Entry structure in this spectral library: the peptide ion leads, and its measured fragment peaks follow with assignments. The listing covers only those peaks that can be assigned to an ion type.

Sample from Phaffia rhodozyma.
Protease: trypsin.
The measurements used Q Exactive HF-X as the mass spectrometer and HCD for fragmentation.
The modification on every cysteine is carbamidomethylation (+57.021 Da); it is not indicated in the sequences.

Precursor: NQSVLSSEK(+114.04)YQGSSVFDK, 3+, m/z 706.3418
120.081	95	imm F
129.102	233	y1-H2O
136.076	259	imm Y
147.113	265	y1
159.112	105	int SV-CO
186.087	89	int QG
187.107	285	int SV
201.123	90	int LS
226.082	644	b2-NH3
243.109	999	b2
262.139	279	y2
300.192	88	int SVL
312.130	463	b3-H2O
330.140	224	b3
406.208	87	int K(+114.04)Y
409.208	575	y3
411.198	280	b4-H2O
429.210	96	b4
459.219	160	int SEK(+114.04)
546.252	120	int SSEK(+114.04)
595.307	173	y5
622.282	92	int SEK(+114.04)Y
636.813	138	y10²⁺
682.339	104	y6
739.361	921	y7
744.854	92	y12²⁺
745.354	142	y12²⁺ isotope
788.368	224	y13²⁺
844.909	211	y14²⁺
845.409	245	y14²⁺ isotope
850.394	299	y8-NH3
867.422	361	y8
937.956	163	y16²⁺
1030.484	533	y9
1272.615	154	y10
1488.694	123	y12
1575.720	87	y13
Conf.: 0.99

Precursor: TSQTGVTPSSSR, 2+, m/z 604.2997
161.092	182	a2
171.077	165	b2-H2O
175.119	418	y1
189.087	173	b2
299.136	139	b3-H2O
317.147	115	b3
437.718	102	y9-NH3²⁺
501.255	261	y10-H2O²⁺
533.267	941	y5
634.315	851	y6
733.380	239	y7
790.405	999	y8
891.453	866	y9
Conf.: 0.99

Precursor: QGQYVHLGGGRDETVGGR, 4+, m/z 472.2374
110.072	391	imm H
129.102	169	int VG-CO
136.076	147	imm Y
157.097	34	int VG
158.092	46	a2
168.077	33	b2-H2O
169.061	175	b2-NH3
175.119	115	y1
186.087	119	b2
223.155	66	int HL-CO
237.135	84	int VH
251.150	88	int HL
289.162	128	y3
297.119	163	b3-NH3
348.166	137	b6-H2O²⁺
388.230	46	y4
400.198	51	int YVH
437.557	395	y13³⁺
459.199	94	b4-H2O
467.734	246	precursor-H2O⁴⁺
467.985	240	precursor-NH3⁴⁺
470.580	104	y14³⁺
489.278	60	y5
502.250	79	y10²⁺
524.934	55	y15³⁺
530.760	999	y11²⁺
558.267	161	b5-H2O
578.294	36	y12-H2O²⁺
586.629	30	y17³⁺
587.302	845	y12²⁺
618.320	30	y6
655.831	302	y13²⁺
695.326	37	b6-H2O
705.365	60	y14²⁺
733.341	33	y7
786.896	45	y15²⁺
Conf.: 0.99

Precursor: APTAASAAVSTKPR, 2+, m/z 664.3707
141.102	378	a2
145.097	132	int TA-CO
169.097	323	b2
173.092	237	int TA
175.119	143	y1
199.108	205	int PT
230.113	205	int AAS
252.134	312	b3-H2O
270.145	366	b3
272.171	290	y2
313.186	119	a4
323.171	144	b4-H2O
327.202	158	int TKP
341.182	641	b4
384.224	188	a5
394.209	170	b5-H2O
412.218	255	b5
481.239	147	b6-H2O
552.274	102	b7-H2O
570.285	167	b7
571.320	98	y5-NH3
588.345	448	y5
628.851	444	y13²⁺
655.359	162	precursor-H2O²⁺
687.415	359	y6
740.388	139	b9
758.450	549	y7
829.490	374	y8
916.520	999	y9
987.557	583	y10
1058.594	397	y11
1159.641	491	y12
Conf.: 0.99